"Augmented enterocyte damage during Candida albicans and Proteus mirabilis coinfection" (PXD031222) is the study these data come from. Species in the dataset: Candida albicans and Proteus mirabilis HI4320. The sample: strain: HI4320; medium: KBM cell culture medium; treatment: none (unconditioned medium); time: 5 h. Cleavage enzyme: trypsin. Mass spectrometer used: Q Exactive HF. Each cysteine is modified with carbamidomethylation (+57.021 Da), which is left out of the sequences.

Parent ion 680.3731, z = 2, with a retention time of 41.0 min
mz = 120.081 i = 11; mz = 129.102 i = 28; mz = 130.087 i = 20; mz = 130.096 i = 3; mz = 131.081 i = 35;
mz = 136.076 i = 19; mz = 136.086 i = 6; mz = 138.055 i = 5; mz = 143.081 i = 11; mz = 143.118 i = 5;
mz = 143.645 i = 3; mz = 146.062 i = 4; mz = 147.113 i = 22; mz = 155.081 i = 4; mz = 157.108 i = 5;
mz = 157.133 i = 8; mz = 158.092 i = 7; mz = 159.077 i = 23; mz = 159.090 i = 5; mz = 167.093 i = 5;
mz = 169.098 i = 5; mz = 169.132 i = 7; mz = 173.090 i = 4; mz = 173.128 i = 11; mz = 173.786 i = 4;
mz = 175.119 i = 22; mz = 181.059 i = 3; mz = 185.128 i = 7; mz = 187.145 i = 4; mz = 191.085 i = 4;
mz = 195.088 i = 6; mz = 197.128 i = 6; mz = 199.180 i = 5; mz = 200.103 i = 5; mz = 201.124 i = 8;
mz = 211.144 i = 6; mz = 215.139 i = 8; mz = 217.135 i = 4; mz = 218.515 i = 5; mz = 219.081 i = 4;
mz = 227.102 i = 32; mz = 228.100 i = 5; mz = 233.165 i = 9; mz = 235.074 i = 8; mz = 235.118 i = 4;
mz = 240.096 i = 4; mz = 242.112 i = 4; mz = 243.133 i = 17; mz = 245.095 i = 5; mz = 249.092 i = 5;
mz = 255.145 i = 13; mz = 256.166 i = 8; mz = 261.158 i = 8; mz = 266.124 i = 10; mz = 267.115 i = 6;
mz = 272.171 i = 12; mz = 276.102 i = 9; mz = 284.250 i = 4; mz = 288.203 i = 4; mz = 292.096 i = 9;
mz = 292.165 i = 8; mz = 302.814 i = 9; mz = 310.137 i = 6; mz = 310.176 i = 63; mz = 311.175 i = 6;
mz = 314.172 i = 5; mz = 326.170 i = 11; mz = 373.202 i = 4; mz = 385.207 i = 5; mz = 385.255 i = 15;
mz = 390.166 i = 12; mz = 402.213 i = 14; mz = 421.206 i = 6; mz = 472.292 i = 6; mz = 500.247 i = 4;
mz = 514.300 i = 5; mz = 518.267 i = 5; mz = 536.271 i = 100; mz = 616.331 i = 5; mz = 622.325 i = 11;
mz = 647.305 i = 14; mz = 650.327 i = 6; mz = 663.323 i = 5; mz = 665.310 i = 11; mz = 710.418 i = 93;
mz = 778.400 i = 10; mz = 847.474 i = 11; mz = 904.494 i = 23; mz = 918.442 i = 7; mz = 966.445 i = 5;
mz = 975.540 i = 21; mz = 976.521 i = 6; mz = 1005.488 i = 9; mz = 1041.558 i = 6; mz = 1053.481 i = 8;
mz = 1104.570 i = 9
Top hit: AALEAGHPVELPR (firm, 99%)
Monoisotopic mass: 1358.7306 Da; Explained intensity: 28%; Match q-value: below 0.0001; Organism: Proteus mirabilis; Observed mass: 1358.732 Da
What each peak is: 710.42 is y6 | 904.49 is y8 | 175.12 is y1 | 975.54 is y9 | 385.26 is y3 | 255.15 is y2-17 | 272.17 is y2 | 622.33 is a7 | 326.17 is internal-PVE | 847.47 is y7 | 143.08 is b2 | 266.12 is internal-AGH | 1104.57 is y10 | 256.17 is b3 | 158.09 is y1-17 | 650.33 is b7 | 385.21 is b4 | 314.17 is internal-ALE | 157.11 is y1-18 | 514.30 is y4